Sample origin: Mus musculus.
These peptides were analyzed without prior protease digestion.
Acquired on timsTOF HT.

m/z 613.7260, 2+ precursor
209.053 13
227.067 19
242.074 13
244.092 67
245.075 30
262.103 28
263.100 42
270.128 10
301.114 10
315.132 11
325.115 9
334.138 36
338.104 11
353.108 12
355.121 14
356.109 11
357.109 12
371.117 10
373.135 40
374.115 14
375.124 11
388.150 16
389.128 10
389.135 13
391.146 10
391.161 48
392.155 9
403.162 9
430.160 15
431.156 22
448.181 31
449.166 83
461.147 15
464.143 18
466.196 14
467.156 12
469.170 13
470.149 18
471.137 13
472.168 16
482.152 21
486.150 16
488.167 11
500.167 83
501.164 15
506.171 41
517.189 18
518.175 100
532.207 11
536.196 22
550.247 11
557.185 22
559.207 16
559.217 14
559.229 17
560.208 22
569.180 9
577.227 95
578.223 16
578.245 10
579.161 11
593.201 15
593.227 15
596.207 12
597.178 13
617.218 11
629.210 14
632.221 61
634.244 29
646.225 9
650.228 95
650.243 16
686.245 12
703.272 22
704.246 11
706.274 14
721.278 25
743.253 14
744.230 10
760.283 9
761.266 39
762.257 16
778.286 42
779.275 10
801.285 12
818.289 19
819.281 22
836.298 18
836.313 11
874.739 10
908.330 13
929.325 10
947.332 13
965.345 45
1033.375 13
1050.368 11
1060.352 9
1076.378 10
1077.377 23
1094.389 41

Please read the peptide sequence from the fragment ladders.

The precursor at m/z 613.7260, charge 2+, has a neutral mass of 1225.437 Da.

y ladder, read from the C-terminal end, beginning with water plus a proton (19.018):
y2 262.103: +243.085 = possibly D + Q, or E + N, or G + W
y3 391.146: +129.043 = E
y4 506.171: +115.025 = D
y5 593.201: +87.030 = S
y6 650.228: +57.027 = G
y7 778.286: +128.058 = Q
From the last y ion to the whole peptide (MH+): 448.16 = a stretch of undetermined residues

The b series goes from the N-terminus, and its starting value is a proton (1.007):
b 334.138: +333.131 = possibly F + W, or M(+15.99) + W
b 449.166: +115.028 = D
b 577.227: +128.061 = Q
b 634.244: +57.017 = G
b 721.278: +87.034 = S
b 836.313: +115.035 = D
b 965.345: +129.032 = E
b 1094.389: +129.044 = E
From the last b ion to the whole peptide (MH+ - H2O): 114.05 = N

Putting the steps together: <333.131>DQGSDEEN. This is not a full sequence.

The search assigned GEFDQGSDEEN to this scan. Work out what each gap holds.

The gap of 333.131 is GEF, calculated 333.132.
Calculated mass 1225.437 Da; observed 1225.437 Da.

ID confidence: very high
Identified fragments:
244.09,y2-H2O
245.08,y2-NH3
262.10,y2
263.10,FD internal
301.11,DQG internal
334.14,b3
373.14,y3-H2O
374.12,y3-NH3
389.13,GSDE internal
391.15,y3
391.16,FDQ internal
431.16,b4-H2O
448.18,FDQG internal
449.17,b4
461.15,SDEE internal
488.17,y4-H2O
506.17,y4
559.22,b5-H2O
577.23,b5
593.20,y5
617.22,b6-NH3
632.22,y6-H2O
634.24,b6
650.23,y6
703.27,b7-H2O
704.25,b7-NH3
721.28,b7
760.28,y7-H2O
761.27,y7-NH3
778.29,y7
818.29,b8-H2O
819.28,b8-NH3
836.31,b8
947.33,b9-H2O
965.35,b9
1076.38,b10-H2O
1077.38,b10-NH3
1094.39,b10